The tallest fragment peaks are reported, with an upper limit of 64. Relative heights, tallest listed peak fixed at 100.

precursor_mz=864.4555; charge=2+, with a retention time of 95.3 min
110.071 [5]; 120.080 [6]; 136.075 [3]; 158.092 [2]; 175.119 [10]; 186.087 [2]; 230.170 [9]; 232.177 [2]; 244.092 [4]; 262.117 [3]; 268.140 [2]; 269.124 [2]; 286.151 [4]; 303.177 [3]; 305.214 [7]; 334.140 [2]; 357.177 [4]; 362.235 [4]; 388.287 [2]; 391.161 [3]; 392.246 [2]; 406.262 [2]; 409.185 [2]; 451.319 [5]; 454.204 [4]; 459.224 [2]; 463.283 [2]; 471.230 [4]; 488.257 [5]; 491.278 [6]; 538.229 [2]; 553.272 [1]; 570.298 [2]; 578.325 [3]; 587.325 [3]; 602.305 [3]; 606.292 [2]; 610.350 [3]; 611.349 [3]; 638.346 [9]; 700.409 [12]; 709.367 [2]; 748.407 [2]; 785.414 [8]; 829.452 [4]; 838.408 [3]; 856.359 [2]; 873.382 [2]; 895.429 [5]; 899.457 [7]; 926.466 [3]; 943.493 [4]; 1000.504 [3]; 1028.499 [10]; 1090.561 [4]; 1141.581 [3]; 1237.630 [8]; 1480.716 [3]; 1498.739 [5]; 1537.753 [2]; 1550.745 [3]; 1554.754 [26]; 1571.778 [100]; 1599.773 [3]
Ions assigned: [(175.12, "y1+ +R"), (303.18, "y2+ +Q"), (488.26, "y4+ +GQ"), (587.33, "y5+ +V"), (700.41, "y6+ +L"), (829.45, "y7+ +E"), (943.49, "y8+ +N"), (1090.56, "y9+ +F"), (1237.63, "y10+ +F"), (362.24, "b1+ +(+304.21)-G"), (491.28, "b2+ +E"), (638.35, "b3+ +F"), (785.41, "b4+ +F"), (899.46, "b5+ +N"), (1028.50, "b6+ +E"), (1141.58, "b7+ +L"), (158.09, "y1-NH3+"), (286.15, "y2-NH3+"), (471.23, "y4-NH3+"), (570.30, "y5-NH3+"), (926.47, "y8-NH3+"), (463.28, "a2+"), (610.35, "a3+"), (1000.50, "a6+"), (357.18, "int. NEL"), (391.16, "int. FNE"), (409.19, "int. FFN"), (538.23, "int. EFFN"), (120.08, "imm. F"), (305.21, "intact tag")]
Likeliest peptide: (+304.21)-GEFFNELVGQQR
Est. probability: 0.99
Modifications: a TMTpro tag on the N-terminus; Elemental formula: C71[13C]7H119N19[15N]2O23; Calculated mass: 1726.8963 Da; Error: +0.1 ppm; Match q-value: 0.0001; Source protein: Integrin beta-1 (Itgb1, P09055); Position in protein: 229-240; Organism: Mus musculus; Precursor neutral mass: 1726.896 Da
Further peaks fit a co-eluting peptide: (+304.21)-SWMEGLTLQDYSEHC(+57.02)K(+304.21) [z=3] - y1+ 451.32, b2+ 578.33, y2+ 611.35, b3+ 709.37, y3+ 748.41, b4+ 838.41, b5+ 895.43

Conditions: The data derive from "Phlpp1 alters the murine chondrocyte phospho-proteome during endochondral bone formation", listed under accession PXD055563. Sample source (organism): Mus musculus. Sample conditions: material: chondrocytes; extract: total protein (unenriched); fraction: 07. Proteins were digested with trypsin. Spectra from Orbitrap Fusion Lumos.